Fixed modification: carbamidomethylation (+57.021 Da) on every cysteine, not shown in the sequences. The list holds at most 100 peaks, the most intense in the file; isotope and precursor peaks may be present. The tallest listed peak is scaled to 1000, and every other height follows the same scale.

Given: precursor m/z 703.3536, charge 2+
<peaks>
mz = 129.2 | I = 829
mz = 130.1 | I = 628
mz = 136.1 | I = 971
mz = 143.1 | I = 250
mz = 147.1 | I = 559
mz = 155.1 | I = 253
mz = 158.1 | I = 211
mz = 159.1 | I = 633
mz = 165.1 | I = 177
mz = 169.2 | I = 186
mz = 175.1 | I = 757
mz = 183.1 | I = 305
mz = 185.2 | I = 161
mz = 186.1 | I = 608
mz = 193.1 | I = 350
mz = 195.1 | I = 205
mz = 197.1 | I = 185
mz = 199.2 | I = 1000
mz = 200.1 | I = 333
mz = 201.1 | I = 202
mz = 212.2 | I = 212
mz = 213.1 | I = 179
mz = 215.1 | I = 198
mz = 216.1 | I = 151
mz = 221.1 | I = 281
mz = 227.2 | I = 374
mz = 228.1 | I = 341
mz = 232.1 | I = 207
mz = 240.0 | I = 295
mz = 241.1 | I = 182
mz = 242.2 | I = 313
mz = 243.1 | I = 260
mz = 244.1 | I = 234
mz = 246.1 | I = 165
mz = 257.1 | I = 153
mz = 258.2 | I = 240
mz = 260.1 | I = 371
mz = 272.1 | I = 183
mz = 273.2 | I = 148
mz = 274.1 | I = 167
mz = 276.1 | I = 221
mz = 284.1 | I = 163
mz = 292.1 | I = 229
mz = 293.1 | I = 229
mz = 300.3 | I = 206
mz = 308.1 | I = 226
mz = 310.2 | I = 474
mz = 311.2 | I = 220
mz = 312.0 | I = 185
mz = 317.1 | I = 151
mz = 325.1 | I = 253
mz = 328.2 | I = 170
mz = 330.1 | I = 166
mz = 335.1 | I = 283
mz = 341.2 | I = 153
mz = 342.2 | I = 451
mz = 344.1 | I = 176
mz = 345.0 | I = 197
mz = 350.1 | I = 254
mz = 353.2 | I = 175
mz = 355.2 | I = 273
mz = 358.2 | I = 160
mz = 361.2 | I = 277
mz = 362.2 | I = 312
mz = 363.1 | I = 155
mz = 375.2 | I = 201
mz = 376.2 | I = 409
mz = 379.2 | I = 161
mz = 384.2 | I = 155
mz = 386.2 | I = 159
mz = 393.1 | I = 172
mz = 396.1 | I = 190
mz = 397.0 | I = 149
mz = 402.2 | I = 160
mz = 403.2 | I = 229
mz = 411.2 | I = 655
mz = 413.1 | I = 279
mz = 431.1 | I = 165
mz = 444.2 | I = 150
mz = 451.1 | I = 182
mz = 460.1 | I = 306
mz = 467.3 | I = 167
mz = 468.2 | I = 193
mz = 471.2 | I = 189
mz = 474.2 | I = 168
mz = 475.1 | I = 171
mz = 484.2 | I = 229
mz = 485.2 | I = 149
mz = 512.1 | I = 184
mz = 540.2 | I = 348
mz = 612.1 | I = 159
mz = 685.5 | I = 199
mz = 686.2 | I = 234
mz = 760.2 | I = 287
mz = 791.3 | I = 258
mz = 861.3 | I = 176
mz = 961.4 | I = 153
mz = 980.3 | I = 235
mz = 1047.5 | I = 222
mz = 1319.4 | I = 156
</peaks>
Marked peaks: a2 199.2; Imm-Y 136.1; y1-H2O 129.2; y3 411.2; y1 147.1; y2 310.2; b2 227.2; y4 540.2; y6 760.2; b3 355.2; y8 980.3; y5-NH3 or b7-NH3 686.2; y2-NH3 293.1; y2-H2O 292.1
Putative peptide: LLQAGYGYETYK [secure, 99%]
Chemical formula: C66H96N14O20; Theoretical neutral mass: 1404.6925 Da; Matched intensity: 25%; Taxon: Escherichia coli; Residues whose order the peaks leave open: G5-Y6, G7-Y8

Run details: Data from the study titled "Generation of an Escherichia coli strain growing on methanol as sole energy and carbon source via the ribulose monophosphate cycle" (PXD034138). The origin of the sample is Escherichia coli. The sample: material: cells. For digestion, trypsin was used. Analysis was carried out on Orbitrap Fusion Lumos. Fragment tolerance: 0.5 m/z.